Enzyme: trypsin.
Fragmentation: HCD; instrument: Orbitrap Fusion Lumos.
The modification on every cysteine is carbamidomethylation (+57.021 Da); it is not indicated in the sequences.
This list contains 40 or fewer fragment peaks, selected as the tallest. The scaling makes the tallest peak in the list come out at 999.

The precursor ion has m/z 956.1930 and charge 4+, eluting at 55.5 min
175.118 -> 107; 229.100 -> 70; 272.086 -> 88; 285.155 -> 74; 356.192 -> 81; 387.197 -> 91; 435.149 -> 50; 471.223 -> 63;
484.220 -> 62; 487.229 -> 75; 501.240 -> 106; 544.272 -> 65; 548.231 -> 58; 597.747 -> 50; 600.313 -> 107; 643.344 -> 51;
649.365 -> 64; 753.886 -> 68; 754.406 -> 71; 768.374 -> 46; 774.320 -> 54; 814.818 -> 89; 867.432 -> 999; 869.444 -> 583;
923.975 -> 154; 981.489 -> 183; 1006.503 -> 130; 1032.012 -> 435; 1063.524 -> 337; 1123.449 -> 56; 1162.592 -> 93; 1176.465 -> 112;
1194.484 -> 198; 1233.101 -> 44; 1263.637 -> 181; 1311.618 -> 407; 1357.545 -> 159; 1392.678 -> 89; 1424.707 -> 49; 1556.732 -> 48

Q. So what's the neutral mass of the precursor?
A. The calculation (m/z − 1.00728) × 4 returns 3820.743 Da.

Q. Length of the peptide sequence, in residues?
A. 34 residues in total.

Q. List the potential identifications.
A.
1. EGYALEHCYAYSDSITDLPMLETVGHPTAVNPDR - very high

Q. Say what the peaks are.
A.
175.12,y1
229.10,internal-PM
285.16,internal-AVN
387.20,y3
471.22,internal-PMLE
501.24,y4
597.75,b10++
600.31,y5
814.82,b14-H2O++
867.43,y16++
869.44,y8
923.98,y17++
981.49,y18++
1006.50,y9
1032.01,y19++
1063.52,y10
1123.45,b9
1162.59,y11
1176.47,b10-H2O
1194.48,b10
1233.10,y23++
1263.64,y12
1357.55,b11
1392.68,y13